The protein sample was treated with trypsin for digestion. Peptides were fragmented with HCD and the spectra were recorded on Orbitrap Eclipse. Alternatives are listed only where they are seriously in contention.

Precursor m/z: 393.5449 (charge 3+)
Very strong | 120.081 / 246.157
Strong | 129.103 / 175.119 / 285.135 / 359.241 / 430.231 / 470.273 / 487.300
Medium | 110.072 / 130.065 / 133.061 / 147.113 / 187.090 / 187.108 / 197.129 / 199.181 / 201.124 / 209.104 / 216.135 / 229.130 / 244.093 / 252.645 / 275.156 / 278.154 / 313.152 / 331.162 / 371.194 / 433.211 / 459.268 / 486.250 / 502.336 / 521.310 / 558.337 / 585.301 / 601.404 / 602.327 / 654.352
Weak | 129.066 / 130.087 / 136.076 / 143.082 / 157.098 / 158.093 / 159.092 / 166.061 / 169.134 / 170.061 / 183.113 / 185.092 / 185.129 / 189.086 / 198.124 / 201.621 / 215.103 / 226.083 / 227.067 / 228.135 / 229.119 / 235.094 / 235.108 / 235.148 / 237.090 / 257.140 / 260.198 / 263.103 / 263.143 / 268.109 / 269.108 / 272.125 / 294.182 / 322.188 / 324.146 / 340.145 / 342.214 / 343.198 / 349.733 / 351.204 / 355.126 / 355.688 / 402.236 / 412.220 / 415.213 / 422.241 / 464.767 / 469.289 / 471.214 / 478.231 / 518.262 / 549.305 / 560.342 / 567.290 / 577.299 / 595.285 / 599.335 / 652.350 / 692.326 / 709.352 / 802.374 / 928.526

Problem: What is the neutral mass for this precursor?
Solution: It comes to 1177.613 Da, via (m/z − 1.00728) × 3.

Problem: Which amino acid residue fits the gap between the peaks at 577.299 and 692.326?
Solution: Delta = 115.027; match: aspartate (D) (residue mass 115.027).

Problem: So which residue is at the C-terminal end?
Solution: It is arginine (R).

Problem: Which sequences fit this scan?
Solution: SKDVFDQLAR 0.99

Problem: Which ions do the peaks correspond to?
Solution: 175.119 y1 +R; 246.157 y2 +A; 359.241 y3 +L; 487.300 y4 +Q; 602.327 y5 +D; 216.135 b2 +SK; 331.162 b3 +D; 430.231 b4 +V; 577.299 b5 +F; 692.326 b6 +D; 158.093 y1-NH3; 229.130 y2-NH3; 342.214 y3-NH3; 469.289 y4-H2O; 470.273 y4-NH3; 585.301 y5-NH3; 198.124 b2-H2O; 313.152 b3-H2O; 412.220 b4-H2O; 802.374 b7-H2O; 402.236 a4; 549.305 a5; 185.129 int. LA; 187.108 int. DV-CO; 215.103 int. DV; 235.108 int. FD-CO; 244.093 int. DQ; 263.103 int. FD; 343.198 int. KDV; 120.081 imm(F)
Probably co-isolated: MMVAGFK (2+, m/z 392.20): 147.113 y1; 294.182 y2; 351.204 y3; 422.241 y4; 521.310 y5; 652.350 y6